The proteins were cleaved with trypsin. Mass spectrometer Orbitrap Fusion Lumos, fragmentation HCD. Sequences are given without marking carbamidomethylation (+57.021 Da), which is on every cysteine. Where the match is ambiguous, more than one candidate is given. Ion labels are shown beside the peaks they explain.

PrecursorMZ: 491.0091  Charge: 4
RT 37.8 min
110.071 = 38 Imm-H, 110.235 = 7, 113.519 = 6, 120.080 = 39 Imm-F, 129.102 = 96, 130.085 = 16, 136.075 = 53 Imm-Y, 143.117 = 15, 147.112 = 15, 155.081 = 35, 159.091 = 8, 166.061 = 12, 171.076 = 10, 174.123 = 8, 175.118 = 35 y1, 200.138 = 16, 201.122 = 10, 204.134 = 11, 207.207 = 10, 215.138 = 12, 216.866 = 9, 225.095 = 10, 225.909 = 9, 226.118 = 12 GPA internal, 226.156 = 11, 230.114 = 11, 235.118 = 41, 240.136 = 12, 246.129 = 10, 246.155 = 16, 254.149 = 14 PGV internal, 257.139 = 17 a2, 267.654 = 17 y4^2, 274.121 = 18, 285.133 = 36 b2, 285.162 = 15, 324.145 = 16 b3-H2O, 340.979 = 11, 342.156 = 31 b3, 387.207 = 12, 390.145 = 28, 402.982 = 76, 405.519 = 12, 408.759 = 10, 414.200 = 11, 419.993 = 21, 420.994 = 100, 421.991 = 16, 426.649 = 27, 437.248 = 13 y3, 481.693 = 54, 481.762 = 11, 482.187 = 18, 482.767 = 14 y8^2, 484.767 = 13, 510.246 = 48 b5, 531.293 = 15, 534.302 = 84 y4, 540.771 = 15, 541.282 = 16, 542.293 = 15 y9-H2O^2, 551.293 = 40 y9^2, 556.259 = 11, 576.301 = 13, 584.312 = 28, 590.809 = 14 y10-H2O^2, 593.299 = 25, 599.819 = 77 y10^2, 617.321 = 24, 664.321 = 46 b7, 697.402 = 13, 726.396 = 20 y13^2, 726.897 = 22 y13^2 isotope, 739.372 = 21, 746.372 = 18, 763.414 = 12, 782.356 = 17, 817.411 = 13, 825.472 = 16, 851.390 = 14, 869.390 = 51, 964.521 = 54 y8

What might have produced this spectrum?
HFGPAPGVPHSNTKPYVR
Estimated probability: 0.99
Runners-up: none in contention

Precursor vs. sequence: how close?
The m/z calculates to 491.0090, so the error is +0.3 ppm.

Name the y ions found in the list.
y1, y3, y4, y8, y9, y10 and y13.

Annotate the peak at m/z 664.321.
m/z 664.321 represents b7, namely the first 7 residues (HFGPAPG), charge 1+.